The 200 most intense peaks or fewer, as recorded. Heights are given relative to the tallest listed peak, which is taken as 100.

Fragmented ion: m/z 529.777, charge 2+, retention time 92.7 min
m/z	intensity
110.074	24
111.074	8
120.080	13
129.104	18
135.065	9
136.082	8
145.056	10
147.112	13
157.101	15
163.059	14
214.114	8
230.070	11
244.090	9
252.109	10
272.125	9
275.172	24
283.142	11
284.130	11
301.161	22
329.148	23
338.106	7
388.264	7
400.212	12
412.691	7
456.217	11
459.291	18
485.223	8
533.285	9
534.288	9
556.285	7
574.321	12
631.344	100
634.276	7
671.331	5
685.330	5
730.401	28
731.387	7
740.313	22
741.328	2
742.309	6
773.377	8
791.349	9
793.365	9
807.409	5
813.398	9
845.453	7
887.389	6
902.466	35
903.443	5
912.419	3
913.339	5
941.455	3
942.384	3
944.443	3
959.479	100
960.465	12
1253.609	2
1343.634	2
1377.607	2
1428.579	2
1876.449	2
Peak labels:
- 147.112: y(1) +K
- 275.172: y(3) +GA
- 459.291: y(5) +AL
- 574.321: y(6) +D
- 631.344: y(7) +G
- 730.401: y(8) +V
- 845.453: y(9) +D
- 902.466: y(10) +G
- 959.479: y(11) +G
- 214.114: b(3) +VGG
- 329.148: b(4) +D
- 941.455: y(11)-H2O
- 129.104: a(2)
- 272.125: internal GDV
Possible peptides:
  VGGDVGDALGAK | 99%
PTMs: none
Formula: C44H75N13O17
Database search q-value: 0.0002
Precursor neutral mass: 1057.539 Da

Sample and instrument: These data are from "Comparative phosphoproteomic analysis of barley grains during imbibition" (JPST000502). Sample details: organism: Hordeum vulgare; strain: Golden Promise; material: embryo; extract: phosphopeptide enrichment (HAMMOC, titania). Cleaved with trypsin. These spectra were measured on TripleTOF 5600.